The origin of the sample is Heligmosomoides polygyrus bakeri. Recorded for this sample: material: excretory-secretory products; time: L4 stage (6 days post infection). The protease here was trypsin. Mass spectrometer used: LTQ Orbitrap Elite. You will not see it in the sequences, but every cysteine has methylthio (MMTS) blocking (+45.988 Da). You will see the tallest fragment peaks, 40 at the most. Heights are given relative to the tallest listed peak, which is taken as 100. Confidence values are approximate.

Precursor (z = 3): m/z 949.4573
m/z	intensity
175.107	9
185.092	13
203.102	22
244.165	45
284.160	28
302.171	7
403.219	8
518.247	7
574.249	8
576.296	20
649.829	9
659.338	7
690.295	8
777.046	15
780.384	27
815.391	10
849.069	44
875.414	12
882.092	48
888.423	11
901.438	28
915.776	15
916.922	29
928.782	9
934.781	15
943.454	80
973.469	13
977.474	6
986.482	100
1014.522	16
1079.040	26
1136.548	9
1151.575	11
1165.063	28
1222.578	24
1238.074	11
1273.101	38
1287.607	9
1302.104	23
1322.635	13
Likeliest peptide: TTVTDGDGKPVTDGGFFHINQTGEQPK
How sure: firm, 99%
Mods: none | Elemental formula: C123H188N34O44 | Calculated monoisotopic mass: 2845.3519 Da | Precursor error: -0.6 ppm | Intensity explained: 93% | Cleavages seen: 17 of 26 | Species: Heligmosomoides polygyrus | Precursor neutral mass: 2845.350 Da
Ions assigned:
175.11 a2
185.09 b2-18
203.10 b2
244.17 y2
284.16 b3-18
302.17 b3
403.22 b4
518.25 b5
576.30 y10(2+)
649.83 y11(2+)
659.34 y6
690.30 b7
780.38 y14(2+)
849.07 y24(3+)
875.41 b9
882.09 y25(3+)
888.42 y16(2+)
901.44 y8
915.78 y26(3+)
916.92 b18(2+)
943.45 prec-18(3+)
973.47 b19(2+)
977.47 y18-18(2+)
986.48 y18(2+)
1014.52 y9
1079.04 y20(2+)
1136.55 y21(2+)
1151.58 y10
1165.06 y22(2+)
1222.58 y23(2+)
1238.07 b24(2+)
1273.10 y24(2+)
1287.61 b13
1302.10 b25(2+)
1322.64 y25(2+)